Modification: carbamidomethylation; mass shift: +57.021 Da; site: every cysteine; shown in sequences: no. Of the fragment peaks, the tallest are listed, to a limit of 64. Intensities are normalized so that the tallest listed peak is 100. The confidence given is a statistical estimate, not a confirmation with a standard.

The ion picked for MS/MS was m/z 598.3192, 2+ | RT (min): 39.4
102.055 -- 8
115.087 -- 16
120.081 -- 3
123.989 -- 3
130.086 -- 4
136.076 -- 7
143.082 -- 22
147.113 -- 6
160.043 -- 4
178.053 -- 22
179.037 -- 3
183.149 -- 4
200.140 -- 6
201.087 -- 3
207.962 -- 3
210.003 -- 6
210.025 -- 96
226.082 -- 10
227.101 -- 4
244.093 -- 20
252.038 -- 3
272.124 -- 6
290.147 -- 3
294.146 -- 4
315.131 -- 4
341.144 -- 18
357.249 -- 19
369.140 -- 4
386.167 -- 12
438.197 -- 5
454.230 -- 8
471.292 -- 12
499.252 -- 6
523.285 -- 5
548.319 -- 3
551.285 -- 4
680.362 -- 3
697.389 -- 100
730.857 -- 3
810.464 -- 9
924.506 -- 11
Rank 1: AAENIPENPLK
Probability: 99%
PTMs: none
Molecular formula: C52H86N14O18
Intensity explained: 64%
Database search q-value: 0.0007
Taxon: Homo sapiens
Order not shown by the fragments: P6-E7, P9-L10
Assigned peaks: 102.055 [immonium E], 115.087 [a2], 130.086 [y1-NH3], 143.082 [b2], 147.113 [y1], 201.087 [int AE], 226.082 [int EN-H2O], 227.101 [int PE], 244.093 [int EN], 272.124 [b3], 315.131 [int AEN], 341.144 [int PEN], 357.249 [y3], 369.140 [b4-NH3], 386.167 [b4], 438.197 [int PENP], 454.230 [int ENIP], 471.292 [y4], 499.252 [b5], 551.285 [int PENPL], 680.362 [y6-NH3], 697.389 [y6], 810.464 [y7], 924.506 [y8]

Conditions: Proteolysis: trypsin. Setup: Q Exactive, HCD.